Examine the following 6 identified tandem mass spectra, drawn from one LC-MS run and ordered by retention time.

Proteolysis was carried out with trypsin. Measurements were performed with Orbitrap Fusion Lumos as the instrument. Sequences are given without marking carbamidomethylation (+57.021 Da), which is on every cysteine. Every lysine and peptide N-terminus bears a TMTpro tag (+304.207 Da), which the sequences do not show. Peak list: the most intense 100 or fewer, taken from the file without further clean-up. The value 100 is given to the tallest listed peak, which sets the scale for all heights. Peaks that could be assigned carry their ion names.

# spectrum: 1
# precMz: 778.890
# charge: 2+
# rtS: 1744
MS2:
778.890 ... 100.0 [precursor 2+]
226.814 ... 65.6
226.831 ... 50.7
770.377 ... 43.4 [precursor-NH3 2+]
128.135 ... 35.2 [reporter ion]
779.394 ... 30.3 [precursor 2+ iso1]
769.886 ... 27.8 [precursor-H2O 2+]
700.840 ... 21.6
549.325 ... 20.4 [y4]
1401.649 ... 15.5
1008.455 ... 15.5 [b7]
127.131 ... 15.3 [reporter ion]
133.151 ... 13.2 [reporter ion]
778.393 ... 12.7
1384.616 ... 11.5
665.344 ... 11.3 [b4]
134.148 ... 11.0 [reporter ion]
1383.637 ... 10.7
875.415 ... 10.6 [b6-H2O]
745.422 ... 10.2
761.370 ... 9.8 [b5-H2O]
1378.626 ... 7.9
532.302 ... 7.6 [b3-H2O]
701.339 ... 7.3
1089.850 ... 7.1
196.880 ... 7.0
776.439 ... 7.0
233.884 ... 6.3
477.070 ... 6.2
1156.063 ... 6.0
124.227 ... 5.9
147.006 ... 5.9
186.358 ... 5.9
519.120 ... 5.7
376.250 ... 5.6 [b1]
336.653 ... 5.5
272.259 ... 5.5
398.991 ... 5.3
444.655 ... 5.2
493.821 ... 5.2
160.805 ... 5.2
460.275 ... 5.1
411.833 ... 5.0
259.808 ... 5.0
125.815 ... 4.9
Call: ASSDNNDFRAR
Conf.: strong, 90%
Elemental formula: C57[13C]7H102N20[15N]2O23
Theoretical neutral mass: 1555.7664 Da

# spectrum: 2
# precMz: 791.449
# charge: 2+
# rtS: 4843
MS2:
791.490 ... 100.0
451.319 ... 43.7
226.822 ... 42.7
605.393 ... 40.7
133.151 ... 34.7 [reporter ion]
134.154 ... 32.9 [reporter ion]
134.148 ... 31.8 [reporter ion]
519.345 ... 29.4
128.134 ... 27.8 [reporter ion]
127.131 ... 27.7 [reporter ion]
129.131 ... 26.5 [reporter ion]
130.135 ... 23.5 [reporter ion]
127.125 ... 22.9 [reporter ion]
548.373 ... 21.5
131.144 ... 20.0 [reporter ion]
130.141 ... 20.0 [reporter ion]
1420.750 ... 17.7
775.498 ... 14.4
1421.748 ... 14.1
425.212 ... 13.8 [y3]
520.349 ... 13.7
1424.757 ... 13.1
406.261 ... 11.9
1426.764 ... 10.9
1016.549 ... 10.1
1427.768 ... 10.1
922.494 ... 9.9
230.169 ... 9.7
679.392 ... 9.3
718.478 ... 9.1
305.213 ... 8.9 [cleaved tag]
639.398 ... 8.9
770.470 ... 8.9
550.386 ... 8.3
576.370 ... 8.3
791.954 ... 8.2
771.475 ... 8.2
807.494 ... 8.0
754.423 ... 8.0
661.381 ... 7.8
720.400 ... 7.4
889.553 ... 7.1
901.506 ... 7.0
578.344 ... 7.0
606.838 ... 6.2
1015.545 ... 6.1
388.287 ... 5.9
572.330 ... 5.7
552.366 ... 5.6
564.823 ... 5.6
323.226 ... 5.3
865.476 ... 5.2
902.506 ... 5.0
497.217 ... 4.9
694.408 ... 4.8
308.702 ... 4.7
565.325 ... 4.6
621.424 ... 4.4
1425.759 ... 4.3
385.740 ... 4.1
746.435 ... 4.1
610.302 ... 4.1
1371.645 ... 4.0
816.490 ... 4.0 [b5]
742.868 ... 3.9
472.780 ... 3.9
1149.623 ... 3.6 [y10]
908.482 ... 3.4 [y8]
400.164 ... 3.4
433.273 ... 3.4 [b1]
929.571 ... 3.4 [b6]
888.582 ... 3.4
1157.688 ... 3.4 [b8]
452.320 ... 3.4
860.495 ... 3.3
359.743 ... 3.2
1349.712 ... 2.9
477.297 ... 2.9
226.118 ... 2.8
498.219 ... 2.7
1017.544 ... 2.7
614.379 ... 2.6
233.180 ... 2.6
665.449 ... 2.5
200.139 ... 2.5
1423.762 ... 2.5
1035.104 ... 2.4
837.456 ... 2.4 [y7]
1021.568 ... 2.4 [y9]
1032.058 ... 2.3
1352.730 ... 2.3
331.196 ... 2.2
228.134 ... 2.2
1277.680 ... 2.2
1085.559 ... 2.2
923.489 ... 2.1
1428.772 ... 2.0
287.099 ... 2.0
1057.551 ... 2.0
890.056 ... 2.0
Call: QQLAALIDSYR
Conf.: strong, 90%
Elemental formula: C64[13C]7H117N17[15N]2O21
Theoretical neutral mass: 1580.8847 Da

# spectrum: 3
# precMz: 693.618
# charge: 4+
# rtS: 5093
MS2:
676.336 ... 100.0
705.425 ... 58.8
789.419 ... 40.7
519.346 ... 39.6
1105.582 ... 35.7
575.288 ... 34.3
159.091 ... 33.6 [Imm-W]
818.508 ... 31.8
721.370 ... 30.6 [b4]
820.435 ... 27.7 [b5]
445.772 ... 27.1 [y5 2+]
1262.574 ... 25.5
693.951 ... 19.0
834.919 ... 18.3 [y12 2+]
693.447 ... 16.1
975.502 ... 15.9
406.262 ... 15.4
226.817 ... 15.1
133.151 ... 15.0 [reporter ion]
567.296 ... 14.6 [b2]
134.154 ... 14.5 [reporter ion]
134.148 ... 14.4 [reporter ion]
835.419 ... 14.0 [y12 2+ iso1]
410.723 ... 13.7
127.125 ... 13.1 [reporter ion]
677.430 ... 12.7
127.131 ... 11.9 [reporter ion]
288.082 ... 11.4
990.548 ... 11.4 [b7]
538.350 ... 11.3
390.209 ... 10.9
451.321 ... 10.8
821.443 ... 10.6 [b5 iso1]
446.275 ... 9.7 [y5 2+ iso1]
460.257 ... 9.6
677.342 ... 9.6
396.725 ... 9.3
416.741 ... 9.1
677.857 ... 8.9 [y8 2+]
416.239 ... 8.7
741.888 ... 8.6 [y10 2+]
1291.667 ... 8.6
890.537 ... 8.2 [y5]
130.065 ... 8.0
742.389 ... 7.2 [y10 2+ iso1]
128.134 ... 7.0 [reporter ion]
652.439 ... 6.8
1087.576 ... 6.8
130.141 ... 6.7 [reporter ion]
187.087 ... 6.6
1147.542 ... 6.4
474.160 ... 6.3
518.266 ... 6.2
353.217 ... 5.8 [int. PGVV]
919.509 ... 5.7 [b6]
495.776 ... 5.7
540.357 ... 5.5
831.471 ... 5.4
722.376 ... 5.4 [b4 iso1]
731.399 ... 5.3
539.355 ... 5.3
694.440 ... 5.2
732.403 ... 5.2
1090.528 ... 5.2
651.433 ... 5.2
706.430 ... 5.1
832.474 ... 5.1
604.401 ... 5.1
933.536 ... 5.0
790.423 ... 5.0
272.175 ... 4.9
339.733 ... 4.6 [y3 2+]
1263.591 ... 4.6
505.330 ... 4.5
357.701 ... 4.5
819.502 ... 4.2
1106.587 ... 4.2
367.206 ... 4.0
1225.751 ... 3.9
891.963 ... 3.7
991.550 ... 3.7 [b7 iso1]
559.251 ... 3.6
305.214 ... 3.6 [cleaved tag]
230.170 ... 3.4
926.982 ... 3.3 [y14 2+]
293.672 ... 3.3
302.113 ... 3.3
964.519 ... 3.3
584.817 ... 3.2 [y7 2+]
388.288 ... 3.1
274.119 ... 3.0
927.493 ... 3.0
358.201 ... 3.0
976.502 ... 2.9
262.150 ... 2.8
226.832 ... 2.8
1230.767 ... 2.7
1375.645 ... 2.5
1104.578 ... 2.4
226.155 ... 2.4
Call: MMPGVVALGEGAWYDPDAKR
Conf.: very strong, 99%
Elemental formula: C112[13C]14H197N27[15N]4O34S2
Theoretical neutral mass: 2770.4432 Da

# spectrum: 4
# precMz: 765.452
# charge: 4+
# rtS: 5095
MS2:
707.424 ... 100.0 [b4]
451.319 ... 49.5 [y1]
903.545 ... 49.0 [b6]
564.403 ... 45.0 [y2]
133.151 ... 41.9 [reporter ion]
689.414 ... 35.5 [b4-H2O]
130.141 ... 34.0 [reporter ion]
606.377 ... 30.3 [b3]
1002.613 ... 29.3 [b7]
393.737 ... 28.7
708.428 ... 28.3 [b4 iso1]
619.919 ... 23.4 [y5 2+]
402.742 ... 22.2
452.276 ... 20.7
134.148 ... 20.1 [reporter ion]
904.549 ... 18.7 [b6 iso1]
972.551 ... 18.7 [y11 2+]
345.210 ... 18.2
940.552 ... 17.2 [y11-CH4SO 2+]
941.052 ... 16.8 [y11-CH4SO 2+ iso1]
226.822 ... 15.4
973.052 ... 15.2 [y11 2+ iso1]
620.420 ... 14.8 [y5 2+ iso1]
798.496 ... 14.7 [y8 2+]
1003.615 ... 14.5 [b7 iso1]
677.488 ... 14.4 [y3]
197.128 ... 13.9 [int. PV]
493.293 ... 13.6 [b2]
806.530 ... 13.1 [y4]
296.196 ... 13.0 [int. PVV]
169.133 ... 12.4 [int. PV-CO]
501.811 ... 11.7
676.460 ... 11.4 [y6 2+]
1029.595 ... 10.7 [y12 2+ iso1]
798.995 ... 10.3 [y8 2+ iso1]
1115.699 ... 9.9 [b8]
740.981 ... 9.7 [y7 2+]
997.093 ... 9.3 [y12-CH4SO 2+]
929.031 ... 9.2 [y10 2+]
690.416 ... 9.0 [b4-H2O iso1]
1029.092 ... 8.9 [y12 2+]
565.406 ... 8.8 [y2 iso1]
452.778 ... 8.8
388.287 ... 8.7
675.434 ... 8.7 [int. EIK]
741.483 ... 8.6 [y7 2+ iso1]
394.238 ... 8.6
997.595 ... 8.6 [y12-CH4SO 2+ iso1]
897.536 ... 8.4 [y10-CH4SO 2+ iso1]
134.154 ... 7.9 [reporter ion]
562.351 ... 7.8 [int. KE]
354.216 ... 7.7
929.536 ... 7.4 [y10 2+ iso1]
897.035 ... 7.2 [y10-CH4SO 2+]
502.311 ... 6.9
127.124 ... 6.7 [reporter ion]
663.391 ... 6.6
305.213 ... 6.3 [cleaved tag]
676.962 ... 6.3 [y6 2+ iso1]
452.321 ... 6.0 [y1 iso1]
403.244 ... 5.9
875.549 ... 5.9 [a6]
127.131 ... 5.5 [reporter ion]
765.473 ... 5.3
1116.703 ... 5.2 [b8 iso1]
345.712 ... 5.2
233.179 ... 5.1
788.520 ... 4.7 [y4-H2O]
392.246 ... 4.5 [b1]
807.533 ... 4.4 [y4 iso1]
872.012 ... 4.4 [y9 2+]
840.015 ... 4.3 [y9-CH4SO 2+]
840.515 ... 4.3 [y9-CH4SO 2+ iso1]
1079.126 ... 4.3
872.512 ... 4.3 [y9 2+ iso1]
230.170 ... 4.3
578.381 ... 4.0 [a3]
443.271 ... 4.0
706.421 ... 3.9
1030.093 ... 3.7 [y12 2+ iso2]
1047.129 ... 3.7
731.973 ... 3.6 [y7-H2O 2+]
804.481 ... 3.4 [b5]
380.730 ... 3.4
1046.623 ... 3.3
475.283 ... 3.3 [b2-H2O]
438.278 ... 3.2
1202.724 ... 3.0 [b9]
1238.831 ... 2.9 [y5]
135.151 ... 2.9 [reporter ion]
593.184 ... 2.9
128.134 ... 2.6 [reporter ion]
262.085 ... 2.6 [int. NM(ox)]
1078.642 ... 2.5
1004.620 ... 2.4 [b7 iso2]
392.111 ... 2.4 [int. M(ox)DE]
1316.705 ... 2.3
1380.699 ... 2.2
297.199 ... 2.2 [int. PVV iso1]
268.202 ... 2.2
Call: STLTPVVISNM(ox)DEIKELIK
Conf.: very strong, 99%
Elemental formula: C118[13C]21H239N25[15N]6O41S
Theoretical neutral mass: 3057.7817 Da

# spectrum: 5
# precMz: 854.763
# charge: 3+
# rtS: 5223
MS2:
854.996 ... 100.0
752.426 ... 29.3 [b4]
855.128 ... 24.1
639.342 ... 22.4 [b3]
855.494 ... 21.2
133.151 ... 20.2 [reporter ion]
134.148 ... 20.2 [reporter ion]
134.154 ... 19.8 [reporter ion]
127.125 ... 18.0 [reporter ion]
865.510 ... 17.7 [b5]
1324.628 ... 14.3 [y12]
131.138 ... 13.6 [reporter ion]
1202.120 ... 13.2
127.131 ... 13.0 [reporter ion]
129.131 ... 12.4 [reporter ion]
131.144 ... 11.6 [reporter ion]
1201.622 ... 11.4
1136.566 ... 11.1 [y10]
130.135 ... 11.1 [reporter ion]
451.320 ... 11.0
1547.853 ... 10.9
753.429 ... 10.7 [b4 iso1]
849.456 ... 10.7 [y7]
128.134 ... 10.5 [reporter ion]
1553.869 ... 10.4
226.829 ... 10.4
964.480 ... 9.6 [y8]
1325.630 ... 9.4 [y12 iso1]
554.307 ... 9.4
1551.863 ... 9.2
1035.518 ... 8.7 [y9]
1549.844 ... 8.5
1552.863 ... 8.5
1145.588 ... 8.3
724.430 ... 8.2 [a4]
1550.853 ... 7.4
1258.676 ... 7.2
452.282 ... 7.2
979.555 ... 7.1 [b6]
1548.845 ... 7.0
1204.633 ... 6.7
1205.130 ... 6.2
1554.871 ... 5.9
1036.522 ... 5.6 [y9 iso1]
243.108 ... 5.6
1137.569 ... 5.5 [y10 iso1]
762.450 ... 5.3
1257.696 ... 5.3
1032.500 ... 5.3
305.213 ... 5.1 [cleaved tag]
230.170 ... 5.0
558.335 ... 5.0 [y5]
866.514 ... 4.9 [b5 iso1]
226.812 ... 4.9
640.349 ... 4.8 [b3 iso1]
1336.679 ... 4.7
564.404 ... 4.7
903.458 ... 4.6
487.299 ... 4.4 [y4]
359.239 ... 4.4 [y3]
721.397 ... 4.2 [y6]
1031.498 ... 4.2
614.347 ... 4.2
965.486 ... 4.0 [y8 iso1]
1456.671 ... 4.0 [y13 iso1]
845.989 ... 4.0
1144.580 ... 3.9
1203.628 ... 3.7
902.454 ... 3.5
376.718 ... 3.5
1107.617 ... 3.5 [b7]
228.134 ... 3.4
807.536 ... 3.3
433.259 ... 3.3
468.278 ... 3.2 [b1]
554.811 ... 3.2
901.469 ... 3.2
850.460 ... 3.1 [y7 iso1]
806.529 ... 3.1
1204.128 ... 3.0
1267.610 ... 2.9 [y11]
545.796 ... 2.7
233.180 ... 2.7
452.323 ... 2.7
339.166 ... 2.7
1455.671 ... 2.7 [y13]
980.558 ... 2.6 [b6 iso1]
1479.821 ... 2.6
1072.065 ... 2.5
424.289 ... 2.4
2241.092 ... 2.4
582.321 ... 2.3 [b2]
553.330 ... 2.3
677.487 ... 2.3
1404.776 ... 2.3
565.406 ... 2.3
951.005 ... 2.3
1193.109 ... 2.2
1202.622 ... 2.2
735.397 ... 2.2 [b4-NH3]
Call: YNGILNQMGMTADQYAQALR
Conf.: very strong, 99%
Elemental formula: C104[13C]7H177N29[15N]2O34S2
Theoretical neutral mass: 2561.2691 Da

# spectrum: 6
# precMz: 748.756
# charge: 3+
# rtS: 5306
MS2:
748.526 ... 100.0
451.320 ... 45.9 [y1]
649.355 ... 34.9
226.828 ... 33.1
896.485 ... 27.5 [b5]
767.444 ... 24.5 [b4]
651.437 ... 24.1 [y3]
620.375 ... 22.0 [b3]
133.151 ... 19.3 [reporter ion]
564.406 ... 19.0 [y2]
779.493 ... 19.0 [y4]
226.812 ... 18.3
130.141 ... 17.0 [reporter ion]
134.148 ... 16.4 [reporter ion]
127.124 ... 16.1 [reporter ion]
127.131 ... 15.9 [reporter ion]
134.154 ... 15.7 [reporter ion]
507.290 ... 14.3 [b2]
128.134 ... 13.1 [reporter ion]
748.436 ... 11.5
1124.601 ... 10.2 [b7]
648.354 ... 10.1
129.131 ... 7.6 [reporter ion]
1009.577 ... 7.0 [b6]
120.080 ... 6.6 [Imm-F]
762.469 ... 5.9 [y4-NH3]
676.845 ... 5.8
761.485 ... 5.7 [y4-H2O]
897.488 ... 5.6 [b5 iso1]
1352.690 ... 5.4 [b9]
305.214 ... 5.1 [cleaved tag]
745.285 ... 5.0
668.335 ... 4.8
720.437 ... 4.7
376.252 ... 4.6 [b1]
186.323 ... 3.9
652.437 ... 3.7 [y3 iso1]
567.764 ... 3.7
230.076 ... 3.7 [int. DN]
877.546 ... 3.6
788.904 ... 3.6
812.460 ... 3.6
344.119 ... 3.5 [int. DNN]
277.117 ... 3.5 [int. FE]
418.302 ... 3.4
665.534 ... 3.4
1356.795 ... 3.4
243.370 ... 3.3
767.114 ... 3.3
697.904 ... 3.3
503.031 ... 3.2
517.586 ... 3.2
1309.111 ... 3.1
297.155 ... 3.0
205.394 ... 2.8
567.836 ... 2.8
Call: AMLFELDNNIQSLK
Conf.: very strong, 99%
Elemental formula: C88[13C]14H168N20[15N]4O29S
Theoretical neutral mass: 2243.2481 Da